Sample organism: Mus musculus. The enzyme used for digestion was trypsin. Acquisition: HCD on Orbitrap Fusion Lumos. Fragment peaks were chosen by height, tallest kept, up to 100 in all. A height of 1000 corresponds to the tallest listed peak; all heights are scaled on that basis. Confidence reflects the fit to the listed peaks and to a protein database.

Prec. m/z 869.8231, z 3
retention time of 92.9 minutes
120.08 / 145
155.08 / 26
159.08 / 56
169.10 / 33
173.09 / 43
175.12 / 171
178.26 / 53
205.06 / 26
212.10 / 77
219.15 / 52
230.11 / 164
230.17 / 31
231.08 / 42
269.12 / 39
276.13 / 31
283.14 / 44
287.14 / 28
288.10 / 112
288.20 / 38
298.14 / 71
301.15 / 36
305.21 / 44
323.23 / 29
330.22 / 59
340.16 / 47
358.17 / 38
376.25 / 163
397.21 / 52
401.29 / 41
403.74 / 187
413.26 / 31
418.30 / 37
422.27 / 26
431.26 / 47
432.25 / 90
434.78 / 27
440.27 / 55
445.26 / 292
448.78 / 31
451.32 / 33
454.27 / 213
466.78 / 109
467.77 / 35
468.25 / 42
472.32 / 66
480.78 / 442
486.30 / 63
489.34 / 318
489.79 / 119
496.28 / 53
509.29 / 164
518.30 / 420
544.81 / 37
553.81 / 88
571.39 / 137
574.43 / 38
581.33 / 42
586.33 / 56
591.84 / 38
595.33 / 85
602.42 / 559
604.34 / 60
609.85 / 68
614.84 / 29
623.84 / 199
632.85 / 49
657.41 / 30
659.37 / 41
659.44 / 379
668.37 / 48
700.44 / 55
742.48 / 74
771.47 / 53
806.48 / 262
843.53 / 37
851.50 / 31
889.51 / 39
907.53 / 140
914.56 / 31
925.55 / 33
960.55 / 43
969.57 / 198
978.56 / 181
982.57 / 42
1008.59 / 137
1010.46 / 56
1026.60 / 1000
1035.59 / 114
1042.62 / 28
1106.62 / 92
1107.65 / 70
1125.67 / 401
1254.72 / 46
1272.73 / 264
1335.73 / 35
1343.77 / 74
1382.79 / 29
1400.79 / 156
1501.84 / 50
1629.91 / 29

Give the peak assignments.
175.12: y1 +R
288.20: y2 +I
401.29: y3 +L
472.32: y4 +A
571.39: y5 +V
700.44: y6 +E
771.47: y7 +A
969.57: y9 +TP
1026.60: y10 +G
1125.67: y11 +V
1272.73: y12 +F
1343.77: y13 +A
1400.79: y14 +G
1501.84: y15 +T
1629.91: y17 +GA
376.25: b1 +(tmtpro)-A
489.34: b2 +L
602.42: b3 +I
659.44: b4 +G
806.48: b5 +M(ox)
907.53: b6 +T
978.56: b7 +A
1035.59: b8 +G
1106.62: b9 +A
1335.73: b12 +TGA
851.50: y8-NH3
1008.59: y10-H2O
1107.65: y11-H2O
1254.72: y12-H2O
1382.79: y14-H2O
742.48: b5-CH4SO
843.53: b6-CH4SO
889.51: b6-H2O
914.56: b7-CH4SO
960.55: b7-H2O
1042.62: b9-CH4SO
574.43: a3
155.08: int. TA-H2O
159.08: int. TG
169.10: int. PA
173.09: int. TA
205.06: int. GM(ox)
212.10: int. TAG-H2O
230.11: int. TAG
276.13: int. GAF
287.14: int. GATG
298.14: int. PAE
301.15: int. TAGA
397.21: int. PAEV
468.25: int. PAEVA
581.33: int. PAEVAL
120.08: immonium F
305.21: tag ion

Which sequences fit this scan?
(tmtpro)-ALIGM(ox)TAGATGAFVGTPAEVALIR
Estimated probability: 0.99